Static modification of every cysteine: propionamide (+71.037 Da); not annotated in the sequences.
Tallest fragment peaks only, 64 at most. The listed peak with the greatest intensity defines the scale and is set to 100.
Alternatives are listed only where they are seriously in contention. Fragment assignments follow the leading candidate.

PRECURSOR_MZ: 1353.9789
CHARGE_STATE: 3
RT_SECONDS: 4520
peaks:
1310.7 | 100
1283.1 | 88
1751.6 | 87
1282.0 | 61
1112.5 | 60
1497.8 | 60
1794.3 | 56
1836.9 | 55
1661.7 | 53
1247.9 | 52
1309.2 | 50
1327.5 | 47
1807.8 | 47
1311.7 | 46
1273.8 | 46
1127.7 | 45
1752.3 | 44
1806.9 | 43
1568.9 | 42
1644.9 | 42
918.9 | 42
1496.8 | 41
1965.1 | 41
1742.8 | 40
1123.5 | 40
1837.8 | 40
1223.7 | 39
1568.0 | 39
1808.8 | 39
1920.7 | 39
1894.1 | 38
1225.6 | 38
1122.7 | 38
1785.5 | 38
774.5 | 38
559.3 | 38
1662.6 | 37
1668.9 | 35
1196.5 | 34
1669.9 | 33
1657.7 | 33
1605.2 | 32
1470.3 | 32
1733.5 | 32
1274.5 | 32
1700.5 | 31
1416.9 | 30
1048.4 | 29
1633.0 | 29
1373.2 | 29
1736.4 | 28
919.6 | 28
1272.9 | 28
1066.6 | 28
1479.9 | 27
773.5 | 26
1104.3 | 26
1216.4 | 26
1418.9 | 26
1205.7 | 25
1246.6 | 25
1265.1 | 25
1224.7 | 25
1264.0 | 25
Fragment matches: y(5) = 559.3, y(7) +LT = 773.5, y(10) +GYE = 1122.7, y(11) +T = 1223.7, y(12) +S = 1310.7, y(13) +W = 1496.8, y(15) +TA = 1668.9, y(17) +PA = 1836.9, y(19)²⁺ +EE = 1048.4, y(26)²⁺ = 1416.9, y(29)²⁺ +TFQ = 1605.2, b(15) = 1806.9, b(16) +S = 1894.1, b(17) +A = 1965.1, b(19)²⁺ +EE = 1112.5, b(21)²⁺ +PA = 1196.5, b(22)²⁺ +T = 1246.6, b(23)²⁺ +A = 1282.0, b(25)²⁺ +WS = 1418.9, b(27)²⁺ +TG = 1497.8, b(30)²⁺ +YEL = 1700.5, b(32)²⁺ +TS = 1794.3, y(11)-H2O = 1205.7, y(11) isotope = 1224.7, y(12) isotope = 1311.7, y(15) isotope = 1669.9, b(15) isotope = 1807.8, y(17) isotope = 1837.8
Candidate: FNVLDFDTFQHLSELSAEEPATAWSTGYELTSPVTR isolated at M+1
Confidence: low
Other contenders: FNVLDFDTFQ(deam)HLSELSAEEPATAWSTGYELTSPVTR - very low

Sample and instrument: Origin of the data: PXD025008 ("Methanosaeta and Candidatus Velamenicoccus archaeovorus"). Recorded for this sample: run type: fraction series; organism: Methanosaeta and Candidatus Velamenicoccus archaeovorus (enrichment culture); material: cells; medium: methanogenic medium with limonene as carbon source; extract: 10 000 S pellet (10kS cells); fraction: gel slice 04. Cleavage enzyme: trypsin. The fragmentation method was CID, and the measurements were made on LTQ Orbitrap Velos. Expect fragment mass errors of up to 0.5 m/z.